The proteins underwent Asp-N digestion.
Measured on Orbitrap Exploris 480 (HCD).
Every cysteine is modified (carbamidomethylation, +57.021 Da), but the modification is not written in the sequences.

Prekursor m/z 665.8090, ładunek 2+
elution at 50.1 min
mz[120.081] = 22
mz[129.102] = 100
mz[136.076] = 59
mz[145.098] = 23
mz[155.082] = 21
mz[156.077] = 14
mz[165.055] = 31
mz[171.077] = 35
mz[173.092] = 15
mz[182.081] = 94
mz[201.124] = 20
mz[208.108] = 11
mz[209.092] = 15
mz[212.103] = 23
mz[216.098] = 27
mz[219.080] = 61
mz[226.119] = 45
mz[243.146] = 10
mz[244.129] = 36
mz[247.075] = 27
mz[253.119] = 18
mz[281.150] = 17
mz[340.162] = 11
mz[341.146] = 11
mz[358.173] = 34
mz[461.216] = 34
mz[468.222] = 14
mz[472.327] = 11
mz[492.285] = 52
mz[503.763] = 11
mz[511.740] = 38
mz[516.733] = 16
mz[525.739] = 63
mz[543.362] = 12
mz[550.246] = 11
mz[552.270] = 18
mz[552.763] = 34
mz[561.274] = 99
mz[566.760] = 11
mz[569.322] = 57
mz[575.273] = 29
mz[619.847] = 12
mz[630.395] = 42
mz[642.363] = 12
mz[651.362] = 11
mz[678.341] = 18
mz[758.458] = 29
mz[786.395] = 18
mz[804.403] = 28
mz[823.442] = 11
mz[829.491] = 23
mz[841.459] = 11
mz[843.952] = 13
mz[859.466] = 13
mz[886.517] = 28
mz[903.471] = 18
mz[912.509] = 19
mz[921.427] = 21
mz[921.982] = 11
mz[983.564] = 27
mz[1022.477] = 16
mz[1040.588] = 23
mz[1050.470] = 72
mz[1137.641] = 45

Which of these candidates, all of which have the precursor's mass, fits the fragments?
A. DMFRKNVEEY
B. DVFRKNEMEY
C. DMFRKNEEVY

C, which is DMFRKNEEVY.

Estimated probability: 0.99
Annotated peaks: 120.08 (imm. F) | 136.08 (imm. Y) | 182.08 (y1) | 219.08 (a2) | 247.08 (b2) | 281.15 (y2) | 461.22 (b7++) | 516.73 (b8-H2O++) | 525.74 (b8++) | 550.25 (b4) | 566.76 (b9-NH3++) | 575.27 (b9++) | 678.34 (b5) | 921.43 (b7) | 1022.48 (a8) | 1050.47 (b8)